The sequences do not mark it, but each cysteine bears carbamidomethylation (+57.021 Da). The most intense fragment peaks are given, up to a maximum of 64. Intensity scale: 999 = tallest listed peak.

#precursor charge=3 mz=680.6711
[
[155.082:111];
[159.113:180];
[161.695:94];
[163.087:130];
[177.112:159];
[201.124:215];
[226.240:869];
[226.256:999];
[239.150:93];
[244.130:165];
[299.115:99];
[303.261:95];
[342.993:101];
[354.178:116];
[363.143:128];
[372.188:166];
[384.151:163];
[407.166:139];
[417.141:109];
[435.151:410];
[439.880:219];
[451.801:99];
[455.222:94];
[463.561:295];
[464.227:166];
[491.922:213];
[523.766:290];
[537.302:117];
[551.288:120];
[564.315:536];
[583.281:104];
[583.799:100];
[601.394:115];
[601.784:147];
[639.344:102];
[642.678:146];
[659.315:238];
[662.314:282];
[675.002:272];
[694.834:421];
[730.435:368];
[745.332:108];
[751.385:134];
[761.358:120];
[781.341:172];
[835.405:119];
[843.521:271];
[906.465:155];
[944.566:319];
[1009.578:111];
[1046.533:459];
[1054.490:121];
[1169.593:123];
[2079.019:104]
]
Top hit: DKQPT[+79.9663]LGEM[+15.9949]TLEDLLLK (90%)
Mods: phosphorylation on T5 and oxidation on M9
Calculated mass: 2038.9898 Da
Ion assignments: 244.13 is b(2) | 354.18 is b(3)-H2O | 372.19 is b(3) | 537.30 is y(9)-H2O 2+ | 601.39 is y(5) | 639.34 is y(11) 2+ | 675.00 is parent-NH3 3+ | 730.44 is y(6) | 745.33 is b(6)-H2O | 843.52 is y(7) | 944.57 is y(8)

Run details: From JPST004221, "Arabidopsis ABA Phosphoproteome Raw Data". Species of origin: Arabidopsis thaliana. The sample: strain: Col-0; genotype: wild type; material: shoot; treatment: abscisic acid (ABA); dose: 50 µM; time: 90 min; extract: phosphopeptide enrichment (HAMMOC). The digest was prepared with trypsin. Data were collected with HCD fragmentation on Q Exactive.